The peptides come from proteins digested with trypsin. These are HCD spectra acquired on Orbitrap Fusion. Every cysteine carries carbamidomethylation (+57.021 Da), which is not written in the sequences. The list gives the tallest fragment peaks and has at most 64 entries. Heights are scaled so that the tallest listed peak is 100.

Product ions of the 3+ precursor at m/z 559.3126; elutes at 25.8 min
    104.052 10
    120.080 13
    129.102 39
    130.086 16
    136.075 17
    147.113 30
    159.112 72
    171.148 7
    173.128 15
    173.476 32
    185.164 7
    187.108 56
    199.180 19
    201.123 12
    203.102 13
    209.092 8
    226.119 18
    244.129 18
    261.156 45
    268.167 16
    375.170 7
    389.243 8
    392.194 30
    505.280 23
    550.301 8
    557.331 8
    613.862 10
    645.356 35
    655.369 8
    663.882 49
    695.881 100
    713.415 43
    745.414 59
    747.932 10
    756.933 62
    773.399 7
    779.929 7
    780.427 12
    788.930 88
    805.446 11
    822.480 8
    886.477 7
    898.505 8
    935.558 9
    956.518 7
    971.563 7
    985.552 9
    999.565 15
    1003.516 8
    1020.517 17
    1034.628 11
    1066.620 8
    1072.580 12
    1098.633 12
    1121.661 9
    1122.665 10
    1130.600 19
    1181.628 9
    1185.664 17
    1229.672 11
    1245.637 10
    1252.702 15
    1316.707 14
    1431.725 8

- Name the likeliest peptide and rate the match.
  VSVTIRPGM(ox)TLLMNK (98%)

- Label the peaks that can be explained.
  147.113 → y1
261.156 → y2
392.194 → y3
505.280 → y4
1020.517 → y9
645.356 → y11++
695.881 → y12++
745.414 → y13++
788.930 → y14++
187.108 → b2
129.102 → y1-H2O
130.086 → y1-NH3
244.129 → y2-NH3
375.170 → y3-NH3
956.518 → y9-CH4SO
663.882 → y12-CH4SO++
713.415 → y13-CH4SO++
756.933 → y14-CH4SO++
779.929 → y14-H2O++
268.167 → b3-H2O
159.112 → a2
173.128 → VT-CO internal
201.123 → VT internal
104.052 → immonium M
780.427 → y14-H2O++ isotope

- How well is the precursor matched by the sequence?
  -0.1 ppm, based on a calculated m/z of 559.3126.

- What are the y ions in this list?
  y1, y2, y3, y4, y9, y11, y12, y13 and y14.

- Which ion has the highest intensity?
  The signal at m/z 695.881 is annotated y12++: the last 12 residues (TIRPGMTLLMNK), charge 2+.